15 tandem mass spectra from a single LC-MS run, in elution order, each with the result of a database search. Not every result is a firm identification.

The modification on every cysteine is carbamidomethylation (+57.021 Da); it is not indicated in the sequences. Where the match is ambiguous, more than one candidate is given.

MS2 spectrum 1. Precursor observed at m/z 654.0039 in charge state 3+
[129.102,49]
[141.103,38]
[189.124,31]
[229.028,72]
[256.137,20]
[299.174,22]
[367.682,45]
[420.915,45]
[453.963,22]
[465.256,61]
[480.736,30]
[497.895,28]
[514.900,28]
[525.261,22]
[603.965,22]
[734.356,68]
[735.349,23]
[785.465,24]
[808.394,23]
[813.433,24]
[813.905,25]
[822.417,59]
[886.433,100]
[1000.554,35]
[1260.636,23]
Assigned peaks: 189.124 (y2) | 785.465 (y7) | 1000.554 (y9) | 465.256 (b5) | 734.356 (b8) | 367.682 (b8(2+)) | 480.736 (b10(2+)) | 822.417 (b16(2+)) | 299.174 (y3-18) | 808.394 (y15-17(2+)) | 813.905 (b16-17(2+))
Interpretation: KAAGHPGDPESQQRLAQVA, probability 0.90
Modified residues: none
Calculated monoisotopic mass: 1958.9922 Da
Mass error: -1.2 ppm
Species: Homo sapiens

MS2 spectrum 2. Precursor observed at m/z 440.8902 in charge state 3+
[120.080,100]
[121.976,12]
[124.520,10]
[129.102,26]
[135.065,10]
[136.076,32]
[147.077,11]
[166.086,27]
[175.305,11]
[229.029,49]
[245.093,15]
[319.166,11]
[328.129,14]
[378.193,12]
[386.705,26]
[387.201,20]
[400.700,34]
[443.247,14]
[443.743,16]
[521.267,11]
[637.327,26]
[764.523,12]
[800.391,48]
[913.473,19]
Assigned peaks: 166.086 (y1) | 521.267 (y4) | 637.327 (b5) | 319.166 (b5(2+)) | 800.391 (b6) | 400.700 (b6(2+)) | 913.473 (b7) | 120.080 (imm. F) | 136.076 (imm. Y)
Interpretation: KLEHEYIQNF, probability 0.90
Modified residues: none
Calculated monoisotopic mass: 1319.6510 Da
Mass error: -1.7 ppm
Species: Homo sapiens

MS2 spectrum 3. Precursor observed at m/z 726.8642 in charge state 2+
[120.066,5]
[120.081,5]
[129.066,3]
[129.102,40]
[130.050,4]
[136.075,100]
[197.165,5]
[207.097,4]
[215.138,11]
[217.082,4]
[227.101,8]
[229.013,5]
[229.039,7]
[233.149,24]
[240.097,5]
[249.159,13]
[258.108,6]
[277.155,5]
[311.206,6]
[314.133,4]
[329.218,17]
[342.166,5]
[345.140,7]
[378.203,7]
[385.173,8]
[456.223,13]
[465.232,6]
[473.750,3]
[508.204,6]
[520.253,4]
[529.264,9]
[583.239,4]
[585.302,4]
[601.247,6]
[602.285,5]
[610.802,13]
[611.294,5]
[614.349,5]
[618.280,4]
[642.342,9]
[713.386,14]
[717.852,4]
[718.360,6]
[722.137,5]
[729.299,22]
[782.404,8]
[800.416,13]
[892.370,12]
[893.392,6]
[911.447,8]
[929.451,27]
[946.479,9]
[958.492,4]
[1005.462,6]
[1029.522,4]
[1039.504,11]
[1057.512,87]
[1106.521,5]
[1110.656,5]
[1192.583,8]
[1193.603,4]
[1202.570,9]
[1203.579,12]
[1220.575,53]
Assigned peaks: 120.066 (y1) | 233.149 (y2) | 329.218 (b3) | 642.342 (b6) | 713.386 (b7) | 800.416 (b8) | 929.451 (b9) | 465.232 (b9(2+)) | 1057.512 (b10) | 529.264 (b10(2+)) | 1220.575 (b11) | 610.802 (b11(2+)) | 215.138 (y2-18) | 378.203 (y3-18) | 311.206 (b3-18) | 782.404 (b8-18) | 911.447 (b9-18) | 456.223 (b9-18(2+)) | 1039.504 (b10-18) | 520.253 (b10-18(2+)) | 1202.570 (b11-18) | 602.285 (b11-17(2+)) | 614.349 (a6) | 1029.522 (a10) | 1192.583 (a11) | 717.852 (precursor-18(2+)) | 718.360 (precursor-17(2+)) | 217.082 (int(SE)) | 240.097 (int(EQ-18)) | 249.159 (int(YL-28)) | 258.108 (int(EQ)) | 277.155 (int(YL)) | 314.133 (int(PSE)) | 345.140 (int(SEQ)) | 385.173 (int(PSEA)) | 508.204 (int(SEQY)) | 601.247 (int(PSEASE)) | 136.075 (imm. Y) | 1203.579 (b11-18 M+1)
Interpretation: KSLPSEASEQYLT, probability 0.99
Modified residues: none
Calculated monoisotopic mass: 1451.7144 Da
Mass error: -0.4 ppm
Species: Homo sapiens

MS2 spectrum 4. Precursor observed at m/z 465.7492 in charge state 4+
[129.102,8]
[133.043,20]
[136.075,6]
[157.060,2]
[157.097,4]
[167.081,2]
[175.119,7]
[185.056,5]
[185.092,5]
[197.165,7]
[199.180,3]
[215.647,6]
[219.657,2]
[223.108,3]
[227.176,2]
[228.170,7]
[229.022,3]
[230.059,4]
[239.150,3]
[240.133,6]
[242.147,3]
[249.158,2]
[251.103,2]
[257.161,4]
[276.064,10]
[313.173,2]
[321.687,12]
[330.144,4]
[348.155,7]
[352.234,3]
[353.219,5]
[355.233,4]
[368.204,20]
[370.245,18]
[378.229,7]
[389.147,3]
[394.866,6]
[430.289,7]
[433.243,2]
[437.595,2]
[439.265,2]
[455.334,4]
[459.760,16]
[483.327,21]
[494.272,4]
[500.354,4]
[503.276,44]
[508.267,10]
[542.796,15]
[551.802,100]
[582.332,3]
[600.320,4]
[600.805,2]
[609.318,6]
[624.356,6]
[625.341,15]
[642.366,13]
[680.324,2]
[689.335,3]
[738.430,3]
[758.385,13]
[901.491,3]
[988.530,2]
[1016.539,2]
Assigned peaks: 175.119 (y1) | 430.289 (y3) | 215.647 (y3(2+)) | 642.366 (y5) | 321.687 (y5(2+)) | 378.229 (y6(2+)) | 459.760 (y7(2+)) | 503.276 (y8(2+)) | 551.802 (y9(2+)) | 368.204 (y9(3+)) | 609.318 (y10(2+)) | 689.335 (y11(2+)) | 257.161 (b2) | 370.245 (b3) | 483.327 (b4) | 758.385 (b6) | 624.356 (y5-18) | 738.430 (y6-17) | 901.491 (y7-17) | 494.272 (y8-18(2+)) | 542.796 (y9-18(2+)) | 680.324 (y11-18(2+)) | 239.150 (b2-18) | 240.133 (b2-17) | 352.234 (b3-18) | 353.219 (b3-17) | 600.805 (b10-18(2+)) | 455.334 (a4) | 157.097 (int(PS-28)) | 167.081 (int(PS-18)) | 185.092 (int(PS)) | 199.180 (int(LI-28)) | 223.108 (int(SY-28)) | 227.176 (int(LI)) | 242.147 (int(QL)) | 251.103 (int(SY)) | 276.064 (int(CD)) | 330.144 (int(PSY-18)) | 348.155 (int(PSY)) | 355.233 (int(QLI)) | 389.147 (int(ICD)) | 133.043 (imm. C(cam)) | 136.075 (imm. Y)
Interpretation: KQLICDPSYIPDRVR, probability 0.99
Modified residues: only the fixed ones
Calculated monoisotopic mass: 1858.9724 Da
Mass error: -2.5 ppm
Species: Homo sapiens

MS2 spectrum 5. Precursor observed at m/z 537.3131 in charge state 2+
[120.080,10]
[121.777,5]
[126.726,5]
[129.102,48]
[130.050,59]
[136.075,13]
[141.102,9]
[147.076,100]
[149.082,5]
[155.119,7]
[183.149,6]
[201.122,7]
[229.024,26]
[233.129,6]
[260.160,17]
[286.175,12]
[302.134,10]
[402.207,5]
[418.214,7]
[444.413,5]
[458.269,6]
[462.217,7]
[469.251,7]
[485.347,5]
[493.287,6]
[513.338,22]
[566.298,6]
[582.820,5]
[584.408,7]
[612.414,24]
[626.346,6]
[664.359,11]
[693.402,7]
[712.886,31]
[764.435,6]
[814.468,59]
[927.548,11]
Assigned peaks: 147.076 (y1) | 260.160 (y2) | 462.217 (y4) | 513.338 (b5) | 612.414 (b6) | 814.468 (b8) | 927.548 (b9) | 130.050 (y1-17) | 485.347 (a5) | 584.408 (a6) | 201.122 (int(VT)) | 286.175 (int(TLA)) | 302.134 (int(VSD))
Interpretation: KVTLAVSDLQ, probability 0.90
Modified residues: none
Calculated monoisotopic mass: 1072.6128 Da
Mass error: -1.1 ppm
Species: Homo sapiens

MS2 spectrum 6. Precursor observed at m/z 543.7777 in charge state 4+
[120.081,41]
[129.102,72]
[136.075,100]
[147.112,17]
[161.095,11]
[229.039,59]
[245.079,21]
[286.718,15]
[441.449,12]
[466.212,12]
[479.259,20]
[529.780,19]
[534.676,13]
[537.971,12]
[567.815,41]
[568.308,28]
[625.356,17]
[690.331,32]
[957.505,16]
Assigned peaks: 147.112 (y1) | 690.331 (y6) | 129.102 (b2(2+)) | 567.815 (b9(2+)) | 245.079 (int(DE)) | 120.081 (imm. F) | 136.075 (imm. Y)
Interpretation: KKFYPLEIDYGQDEEAVK, probability 0.60

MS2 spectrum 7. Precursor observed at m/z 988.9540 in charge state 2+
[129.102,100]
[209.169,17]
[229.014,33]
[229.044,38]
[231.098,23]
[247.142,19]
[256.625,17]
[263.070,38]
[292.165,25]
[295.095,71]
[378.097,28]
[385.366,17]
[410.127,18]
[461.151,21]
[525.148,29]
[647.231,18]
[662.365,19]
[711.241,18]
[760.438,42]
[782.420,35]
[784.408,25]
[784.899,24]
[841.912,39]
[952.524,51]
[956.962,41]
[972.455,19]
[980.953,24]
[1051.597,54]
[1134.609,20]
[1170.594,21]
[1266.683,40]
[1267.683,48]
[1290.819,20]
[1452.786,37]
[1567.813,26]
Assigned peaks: 295.095 (y2) | 410.127 (y3) | 525.148 (y4) | 711.241 (y5) | 292.165 (b2) | 1051.597 (b9) | 1266.683 (b11) | 1452.786 (b12) | 1567.813 (b13) | 784.408 (b13(2+)) | 841.912 (b14(2+)) | 231.098 (y2-64) | 461.151 (y4-64) | 647.231 (y5-64) | 1134.609 (b10-18) | 956.962 (precursor-64(2+)) | 378.097 (int(DDM[+15.9949])) | 1267.683 (b11 M+1)
Interpretation: KYPIEHGIITNWDDM[+15.9949]E, probability 0.90
Modified residues: oxidation on M15
Calculated monoisotopic mass: 1975.8986 Da
Mass error: -2.6 ppm

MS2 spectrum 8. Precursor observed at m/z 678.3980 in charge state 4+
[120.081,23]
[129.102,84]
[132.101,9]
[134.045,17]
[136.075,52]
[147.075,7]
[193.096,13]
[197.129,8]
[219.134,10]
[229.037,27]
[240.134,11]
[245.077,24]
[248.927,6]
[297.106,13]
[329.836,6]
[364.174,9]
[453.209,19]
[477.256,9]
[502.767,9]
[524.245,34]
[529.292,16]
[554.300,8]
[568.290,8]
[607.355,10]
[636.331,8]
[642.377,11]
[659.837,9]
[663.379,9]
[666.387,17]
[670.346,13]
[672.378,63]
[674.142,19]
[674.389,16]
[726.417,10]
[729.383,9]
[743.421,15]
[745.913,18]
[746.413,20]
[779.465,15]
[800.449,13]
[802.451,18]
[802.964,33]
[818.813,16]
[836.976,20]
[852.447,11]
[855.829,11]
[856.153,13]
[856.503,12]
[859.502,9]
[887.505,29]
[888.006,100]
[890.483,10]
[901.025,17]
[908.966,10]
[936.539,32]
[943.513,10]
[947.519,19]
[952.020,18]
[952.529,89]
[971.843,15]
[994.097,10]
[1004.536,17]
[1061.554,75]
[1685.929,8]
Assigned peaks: 132.101 (y1) | 666.387 (y11(2+)) | 779.465 (y13(2+)) | 836.976 (y14(2+)) | 901.025 (y15(2+)) | 936.539 (y16(2+)) | 818.813 (y21(3+)) | 726.417 (b6) | 859.502 (y7-17) | 240.134 (b2-17) | 120.081 (b2-18(2+)) | 674.142 (precursor-17(4+)) | 674.389 (precursor-17(4+) M+1)
Interpretation: KQLEQVIAKDLLPSRDRQHLPLI, probability 0.90
Modified residues: none
Calculated monoisotopic mass: 2709.5654 Da
Mass error: -0.9 ppm
Species: Homo sapiens

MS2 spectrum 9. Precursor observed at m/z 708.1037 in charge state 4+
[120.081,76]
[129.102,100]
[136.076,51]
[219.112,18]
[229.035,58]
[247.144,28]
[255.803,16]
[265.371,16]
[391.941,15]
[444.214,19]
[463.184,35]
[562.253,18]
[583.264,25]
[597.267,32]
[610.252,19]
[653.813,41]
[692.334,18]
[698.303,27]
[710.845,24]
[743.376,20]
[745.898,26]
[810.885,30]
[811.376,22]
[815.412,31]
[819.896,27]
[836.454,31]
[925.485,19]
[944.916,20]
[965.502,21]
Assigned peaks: 836.454 (y7) | 965.502 (y8) | 692.334 (b5) | 597.267 (b9(2+)) | 653.813 (b10(2+)) | 810.885 (b13-17(2+)) | 120.081 (imm. F) | 136.076 (imm. Y)
Interpretation: KYERDSNYHLLMSVQESLERKFG, probability 0.60

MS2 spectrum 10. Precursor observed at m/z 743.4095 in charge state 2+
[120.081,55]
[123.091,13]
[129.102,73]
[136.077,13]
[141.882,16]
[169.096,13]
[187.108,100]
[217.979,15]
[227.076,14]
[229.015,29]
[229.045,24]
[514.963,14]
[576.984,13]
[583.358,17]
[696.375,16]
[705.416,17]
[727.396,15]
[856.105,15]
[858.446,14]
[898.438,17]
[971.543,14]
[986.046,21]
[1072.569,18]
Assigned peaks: 187.108 (y2) | 583.358 (b5) | 858.446 (b7) | 971.543 (b8) | 1072.569 (b9) | 169.096 (y2-18)
Interpretation: KNLINQM[+15.9949]LTINPA, probability 0.90
Modified residues: oxidation on M7
Calculated monoisotopic mass: 1484.8021 Da
Mass error: +1.6 ppm

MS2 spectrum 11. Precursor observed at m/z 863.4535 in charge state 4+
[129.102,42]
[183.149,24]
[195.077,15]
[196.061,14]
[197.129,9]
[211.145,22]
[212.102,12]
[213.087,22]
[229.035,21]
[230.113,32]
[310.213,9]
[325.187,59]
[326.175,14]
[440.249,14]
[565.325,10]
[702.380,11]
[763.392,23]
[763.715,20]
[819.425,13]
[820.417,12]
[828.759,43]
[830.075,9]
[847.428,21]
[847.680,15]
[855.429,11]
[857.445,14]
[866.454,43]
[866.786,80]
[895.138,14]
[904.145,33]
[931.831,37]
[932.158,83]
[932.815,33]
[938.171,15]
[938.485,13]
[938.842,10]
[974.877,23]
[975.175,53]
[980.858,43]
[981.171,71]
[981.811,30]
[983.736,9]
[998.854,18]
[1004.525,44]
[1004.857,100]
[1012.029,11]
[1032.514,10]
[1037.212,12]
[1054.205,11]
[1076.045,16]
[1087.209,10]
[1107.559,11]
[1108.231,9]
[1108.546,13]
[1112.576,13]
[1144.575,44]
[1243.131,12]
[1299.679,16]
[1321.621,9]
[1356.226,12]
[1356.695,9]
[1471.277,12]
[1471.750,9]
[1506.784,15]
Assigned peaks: 230.113 (y2) | 440.249 (y4) | 1108.231 (y28(3+)) | 565.325 (b4) | 702.380 (b5) | 1076.045 (b17(2+)) | 1144.575 (b18(2+)) | 763.392 (b18(3+)) | 828.759 (b20(3+)) | 866.454 (b21(3+)) | 904.145 (b22(3+)) | 980.858 (b24(3+)) | 1004.525 (b25(3+)) | 1112.576 (b28(3+)) | 212.102 (y2-18) | 213.087 (y2-17) | 325.187 (y3-18) | 326.175 (y3-17) | 819.425 (y15-18(2+)) | 855.429 (y16-17(2+)) | 938.485 (b15-17(2+)) | 310.213 (int(PVL)) | 866.786 (b21(3+) M+1) | 1004.857 (b25(3+) M+1)
Interpretation: KIWHHTFYNELRVAPEEHPVLLTEAPLNP, probability 0.90
Modified residues: none
Calculated monoisotopic mass: 3449.7884 Da
Mass error: -1.0 ppm

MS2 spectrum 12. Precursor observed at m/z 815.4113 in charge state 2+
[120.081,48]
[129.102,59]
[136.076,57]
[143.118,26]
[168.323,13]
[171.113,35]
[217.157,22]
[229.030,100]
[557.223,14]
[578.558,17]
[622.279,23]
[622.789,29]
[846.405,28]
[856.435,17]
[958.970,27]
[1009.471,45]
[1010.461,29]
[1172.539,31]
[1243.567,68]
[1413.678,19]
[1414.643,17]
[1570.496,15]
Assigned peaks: 217.157 (y2) | 846.405 (b7) | 1009.471 (b8) | 1172.539 (b9) | 1243.567 (b10) | 622.279 (b10(2+)) | 1413.678 (b12) | 143.118 (int(AV-28)) | 171.113 (int(AV)) | 120.081 (imm. F) | 136.076 (imm. Y)
Interpretation: KEDPQTFYYAVAVV, probability 0.90
Modified residues: none
Calculated monoisotopic mass: 1628.8086 Da
Mass error: -0.4 ppm
Species: Homo sapiens

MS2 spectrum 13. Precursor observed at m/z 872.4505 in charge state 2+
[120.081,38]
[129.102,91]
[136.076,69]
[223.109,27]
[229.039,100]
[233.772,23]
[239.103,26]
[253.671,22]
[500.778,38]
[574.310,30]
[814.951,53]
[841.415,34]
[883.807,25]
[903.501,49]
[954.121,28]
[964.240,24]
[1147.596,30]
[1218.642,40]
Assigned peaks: 239.103 (y2) | 841.415 (y8) | 903.501 (b8) | 500.778 (b9(2+)) | 1147.596 (b10) | 574.310 (b10(2+)) | 1218.642 (b11) | 120.081 (imm. F) | 136.076 (imm. Y)
Interpretation: KALEGLQYPFAVTSYG, probability 0.90
Modified residues: none
Calculated monoisotopic mass: 1742.8879 Da
Mass error: -0.9 ppm
Species: Homo sapiens

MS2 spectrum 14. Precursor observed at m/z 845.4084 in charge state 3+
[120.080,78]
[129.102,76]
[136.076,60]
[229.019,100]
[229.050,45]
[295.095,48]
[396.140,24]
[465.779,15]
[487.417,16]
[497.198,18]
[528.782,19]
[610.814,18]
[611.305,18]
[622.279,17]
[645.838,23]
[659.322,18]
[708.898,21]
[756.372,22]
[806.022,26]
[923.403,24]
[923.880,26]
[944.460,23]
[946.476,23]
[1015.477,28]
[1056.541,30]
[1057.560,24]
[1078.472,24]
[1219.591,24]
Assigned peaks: 295.095 (y2) | 396.140 (y3) | 497.198 (y4) | 1056.541 (b10) | 528.782 (b10(2+)) | 1219.591 (b11) | 120.080 (imm. F) | 136.076 (imm. Y)
Interpretation: KIKWGDAGAEYVVESTGVFTTM[+15.9949]E, probability 0.60

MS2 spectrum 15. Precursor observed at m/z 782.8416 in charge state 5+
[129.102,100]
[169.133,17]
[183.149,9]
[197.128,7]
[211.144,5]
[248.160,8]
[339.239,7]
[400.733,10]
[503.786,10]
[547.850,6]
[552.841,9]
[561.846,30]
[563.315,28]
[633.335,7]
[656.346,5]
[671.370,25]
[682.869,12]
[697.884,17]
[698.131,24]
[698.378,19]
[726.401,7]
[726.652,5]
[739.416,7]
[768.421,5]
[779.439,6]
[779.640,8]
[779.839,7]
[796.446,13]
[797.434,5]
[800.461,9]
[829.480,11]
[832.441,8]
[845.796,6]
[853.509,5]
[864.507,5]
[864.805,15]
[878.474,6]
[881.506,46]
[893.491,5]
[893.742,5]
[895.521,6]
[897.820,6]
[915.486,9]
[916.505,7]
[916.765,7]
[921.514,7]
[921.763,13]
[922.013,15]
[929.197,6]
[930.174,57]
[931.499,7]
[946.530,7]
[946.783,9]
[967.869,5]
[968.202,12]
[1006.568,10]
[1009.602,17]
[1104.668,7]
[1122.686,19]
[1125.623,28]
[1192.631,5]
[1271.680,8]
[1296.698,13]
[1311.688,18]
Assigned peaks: 248.160 (y2) | 800.461 (y7) | 400.733 (y7(2+)) | 915.486 (y8) | 1125.623 (y10) | 563.315 (y10(2+)) | 1311.688 (y12) | 656.346 (y12(2+)) | 845.796 (y23(3+)) | 1296.698 (y24(2+)) | 864.805 (y24(3+)) | 897.820 (y25(3+)) | 930.174 (y26(3+)) | 967.869 (y27(3+)) | 671.370 (b7) | 768.421 (b8) | 881.506 (b9) | 1009.602 (b10) | 1122.686 (b11) | 561.846 (b11(2+)) | 796.446 (b23(3+)) | 829.480 (b24(3+)) | 929.197 (b27(3+)) | 211.144 (b2-17) | 1104.668 (b11-18) | 552.841 (b11-18(2+)) | 1006.568 (b20-17(2+)) | 853.509 (a9) | 779.439 (precursor-17(5+)) | 169.133 (int(PV-28)) | 197.128 (int(PV)) | 339.239 (int(PIK)) | 779.640 (precursor-17(5+) M+1) | 779.839 (precursor-17(5+) M+2) | 968.202 (y27(3+) M+1)
Interpretation: KVLDSGAPIKIPVGPETLGRIMNVIGEPIDERGPIKT, probability 0.90
Modified residues: none
Calculated monoisotopic mass: 3909.1761 Da
Mass error: -1.2 ppm
Species: Homo sapiens

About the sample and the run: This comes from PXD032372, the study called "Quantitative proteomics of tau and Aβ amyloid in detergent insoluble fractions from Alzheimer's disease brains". The sample material stems from Homo sapiens. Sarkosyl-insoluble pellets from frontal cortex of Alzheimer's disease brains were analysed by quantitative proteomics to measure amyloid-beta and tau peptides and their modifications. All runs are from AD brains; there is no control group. Conditions of this sample: material: frontal cortex; clinical group: Alzheimer's disease. Digestion protease: Lys-N. Run on Orbitrap Eclipse, fragmented with HCD.